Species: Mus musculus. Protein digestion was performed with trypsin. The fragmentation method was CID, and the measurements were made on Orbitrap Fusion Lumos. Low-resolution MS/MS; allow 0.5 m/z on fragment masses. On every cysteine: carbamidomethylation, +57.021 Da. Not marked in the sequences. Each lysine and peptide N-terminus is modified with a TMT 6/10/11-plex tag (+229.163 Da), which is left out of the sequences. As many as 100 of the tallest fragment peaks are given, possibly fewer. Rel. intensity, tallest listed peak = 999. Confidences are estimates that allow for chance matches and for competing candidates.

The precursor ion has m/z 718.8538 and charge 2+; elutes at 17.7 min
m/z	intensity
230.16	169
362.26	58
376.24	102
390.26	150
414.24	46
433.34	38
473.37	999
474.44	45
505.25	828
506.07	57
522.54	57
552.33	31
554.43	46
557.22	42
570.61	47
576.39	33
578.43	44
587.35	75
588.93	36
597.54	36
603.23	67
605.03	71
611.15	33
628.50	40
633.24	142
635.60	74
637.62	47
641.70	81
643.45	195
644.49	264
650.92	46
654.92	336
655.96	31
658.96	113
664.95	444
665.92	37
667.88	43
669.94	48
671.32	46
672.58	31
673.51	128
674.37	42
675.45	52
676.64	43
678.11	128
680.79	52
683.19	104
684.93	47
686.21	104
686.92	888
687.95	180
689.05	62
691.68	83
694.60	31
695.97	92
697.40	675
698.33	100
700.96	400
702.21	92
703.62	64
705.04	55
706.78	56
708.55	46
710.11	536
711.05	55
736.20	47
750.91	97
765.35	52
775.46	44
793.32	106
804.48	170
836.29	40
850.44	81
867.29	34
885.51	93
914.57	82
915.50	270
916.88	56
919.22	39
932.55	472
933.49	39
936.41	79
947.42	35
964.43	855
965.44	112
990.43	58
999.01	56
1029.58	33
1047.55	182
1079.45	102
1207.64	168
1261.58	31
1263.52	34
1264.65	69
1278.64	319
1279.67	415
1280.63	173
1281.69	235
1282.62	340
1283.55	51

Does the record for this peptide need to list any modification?
The answer is no.

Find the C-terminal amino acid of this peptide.
Lysine, i.e. K.

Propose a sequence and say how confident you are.
CDQCGNPK (confidence 0.99)

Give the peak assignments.
- y2, 473.37
- b6, 964.43
- b2, 505.25
- precursor-18^2, 710.11
- y6, 932.55
- y6-17, 915.50
- y4, 644.49
- y7, 1047.55
- y5, 804.48
- b1, 390.26
- b3, 633.24
- b6 iso1, 965.44
- b4, 793.32
- y1, 376.24
- b5, 850.44
- a6, 936.41
- y3, 587.35
- a1, 362.26
- b2 iso1, 506.07
- a4, 765.35
- y2 iso1, 474.44
- y6 iso1, 933.49
- b6-17, 947.42
- y7-18, 1029.58